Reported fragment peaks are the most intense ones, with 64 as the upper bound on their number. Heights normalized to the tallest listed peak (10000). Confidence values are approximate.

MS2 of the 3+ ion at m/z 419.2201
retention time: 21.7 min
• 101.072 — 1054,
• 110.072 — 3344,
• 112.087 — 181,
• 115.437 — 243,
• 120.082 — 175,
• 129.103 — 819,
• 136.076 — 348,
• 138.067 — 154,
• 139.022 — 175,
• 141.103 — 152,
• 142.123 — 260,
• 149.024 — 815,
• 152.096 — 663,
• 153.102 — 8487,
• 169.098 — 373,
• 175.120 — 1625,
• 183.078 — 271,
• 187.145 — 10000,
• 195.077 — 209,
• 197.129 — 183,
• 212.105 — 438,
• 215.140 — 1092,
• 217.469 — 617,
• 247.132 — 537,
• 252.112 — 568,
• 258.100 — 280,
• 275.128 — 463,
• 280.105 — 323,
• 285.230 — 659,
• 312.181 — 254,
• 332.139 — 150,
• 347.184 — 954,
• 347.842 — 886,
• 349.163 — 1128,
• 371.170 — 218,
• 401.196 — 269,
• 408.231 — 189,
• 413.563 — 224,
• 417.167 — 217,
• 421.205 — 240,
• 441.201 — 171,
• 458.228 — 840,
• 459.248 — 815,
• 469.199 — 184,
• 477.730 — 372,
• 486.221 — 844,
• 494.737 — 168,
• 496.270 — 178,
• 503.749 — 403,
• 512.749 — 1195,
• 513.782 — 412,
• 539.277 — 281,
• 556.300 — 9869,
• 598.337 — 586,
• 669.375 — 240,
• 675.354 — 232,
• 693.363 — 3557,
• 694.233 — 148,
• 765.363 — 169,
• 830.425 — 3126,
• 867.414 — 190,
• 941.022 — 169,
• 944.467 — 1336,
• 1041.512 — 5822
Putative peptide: TLPNHHPFHR
Estimated confidence: very strong
Chemical formula: C57H82N20O13; Monoisotopic mass: 1254.6370 Da; Mass error: +1.2 ppm; Intensity explained: 69%; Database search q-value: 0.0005; Organism: Homo sapiens; Neutral mass: 1254.638 Da
Ions assigned: 110.072 H immonium; 112.087 R-NH3 immonium; 120.082 F immonium; 175.120 y1; 187.145 a2; 197.129 b2-H2O; 212.105 int. PN; 215.140 b2; 247.132 int. HH-CO; 252.112 int. NH; 275.128 int. HH; 312.181 y2; 347.184 y5++; 347.842 y8+++; 349.163 int. PNH; 408.231 b4-H2O; 459.248 y3; 486.221 int. PNHH; 512.749 y8-NH3++; 539.277 y4-NH3; 556.300 y4; 693.363 y5; 830.425 y6; 944.467 b8; 1041.512 y8

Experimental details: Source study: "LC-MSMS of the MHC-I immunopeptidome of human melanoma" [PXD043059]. This one is from Homo sapiens. Protease treatment was omitted before the peptides were measured. For these measurements the instrument was orbitrap.